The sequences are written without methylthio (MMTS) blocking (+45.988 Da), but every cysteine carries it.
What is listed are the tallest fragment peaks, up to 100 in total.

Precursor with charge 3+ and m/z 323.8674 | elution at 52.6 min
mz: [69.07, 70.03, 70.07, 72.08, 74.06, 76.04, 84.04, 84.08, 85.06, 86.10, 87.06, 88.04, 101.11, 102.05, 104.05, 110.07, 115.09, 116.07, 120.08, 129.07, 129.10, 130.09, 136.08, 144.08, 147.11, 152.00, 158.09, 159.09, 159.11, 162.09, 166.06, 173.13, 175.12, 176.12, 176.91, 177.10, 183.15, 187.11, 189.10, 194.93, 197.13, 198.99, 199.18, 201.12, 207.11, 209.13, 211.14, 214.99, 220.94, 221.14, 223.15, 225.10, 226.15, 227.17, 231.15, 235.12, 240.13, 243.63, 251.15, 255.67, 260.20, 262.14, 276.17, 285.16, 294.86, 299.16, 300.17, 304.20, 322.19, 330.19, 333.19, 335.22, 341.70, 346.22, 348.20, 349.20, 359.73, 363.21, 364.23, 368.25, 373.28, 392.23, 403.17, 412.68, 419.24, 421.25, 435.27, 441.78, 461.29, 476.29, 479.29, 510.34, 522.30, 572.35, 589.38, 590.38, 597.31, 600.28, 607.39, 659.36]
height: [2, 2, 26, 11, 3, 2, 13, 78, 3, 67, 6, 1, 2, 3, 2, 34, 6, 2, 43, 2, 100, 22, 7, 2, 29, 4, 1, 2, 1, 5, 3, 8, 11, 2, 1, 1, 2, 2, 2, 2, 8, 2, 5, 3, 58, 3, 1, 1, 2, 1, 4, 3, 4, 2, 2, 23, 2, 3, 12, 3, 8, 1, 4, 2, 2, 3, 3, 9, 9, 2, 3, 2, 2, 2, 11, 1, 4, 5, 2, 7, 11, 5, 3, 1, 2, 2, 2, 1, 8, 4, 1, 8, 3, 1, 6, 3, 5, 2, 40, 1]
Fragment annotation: y1+ +K 147.11, y1++ 74.06, y2+ +L 260.20, y3+ +L 373.28, y4+ +H 510.34, y4++ 255.67, y5+ +P 607.39, y5++ 304.20, y6++ +K 368.25, y7++ +F 441.78, y7+++ 294.86, b5+ 597.31, b5++ 299.16, y1-H2O+ 129.10, y1-NH3+ 130.09, y6-NH3++ 359.73, a2+ 207.11, internal LL-CO 199.18, internal HL-CO 223.15, internal KP 226.15, internal LL 227.17, internal PH 235.12, internal HL 251.15, internal FK 276.17, internal PHL 348.20, internal KPH 363.21, internal HLL 364.23, internal PHLL 461.29, internal KPHL 476.29, imm(P) 70.07, imm(K-NH3) 84.08, imm(L/I) 86.10, imm(K) 101.11, imm(H) 110.07, imm(F) 120.08
Interpretation: SFKPHLLK
Match probability: 99%
Molecular formula: C47H76N12O10; Calculated mass: 968.5807 Da; Error: -0.4 ppm; Intensity explained: 76%; Bonds covered: 7 of 7; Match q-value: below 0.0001; Neutral mass: 968.580 Da; Order not fixed by the main ion series: none

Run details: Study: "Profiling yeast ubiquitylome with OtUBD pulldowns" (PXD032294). The sample was sourced from Saccharomyces cerevisiae. Conditions of this sample: material: whole cell lysate, affinity pulldown eluate; medium: YPD; time: mid-exponential phase. The proteins had been digested by trypsin. The instrument in this experiment was Q Exactive.